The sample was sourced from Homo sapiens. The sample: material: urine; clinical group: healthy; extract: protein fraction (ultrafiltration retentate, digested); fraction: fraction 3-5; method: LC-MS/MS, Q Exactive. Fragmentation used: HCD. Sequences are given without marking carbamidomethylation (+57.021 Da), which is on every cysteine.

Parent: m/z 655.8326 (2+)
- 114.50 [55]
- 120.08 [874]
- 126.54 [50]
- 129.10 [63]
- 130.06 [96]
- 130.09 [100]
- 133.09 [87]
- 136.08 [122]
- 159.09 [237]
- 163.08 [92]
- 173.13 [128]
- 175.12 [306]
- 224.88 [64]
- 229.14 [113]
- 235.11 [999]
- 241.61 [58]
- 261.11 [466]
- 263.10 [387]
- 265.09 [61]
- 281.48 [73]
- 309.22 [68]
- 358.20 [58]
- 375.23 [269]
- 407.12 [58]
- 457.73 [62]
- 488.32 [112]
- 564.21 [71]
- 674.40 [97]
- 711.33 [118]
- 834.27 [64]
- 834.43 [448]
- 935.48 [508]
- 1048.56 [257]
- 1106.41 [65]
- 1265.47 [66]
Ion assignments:
* 175.12 = y1 +R
* 375.23 = y3 +SI
* 488.32 = y4 +L
* 674.40 = y5 +W
* 834.43 = y6 +C
* 935.48 = y7 +T
* 1048.56 = y8 +L
* 263.10 = b2 +DF
* 358.20 = y3-17
* 235.11 = a2
* 120.08 = F immonium
* 159.09 = W immonium
First choice: DFLTCWLSIR [very strong]
Calculated monoisotopic mass: 1309.6489 Da
Taxon: Homo sapiens
Measured neutral mass: 1309.651 Da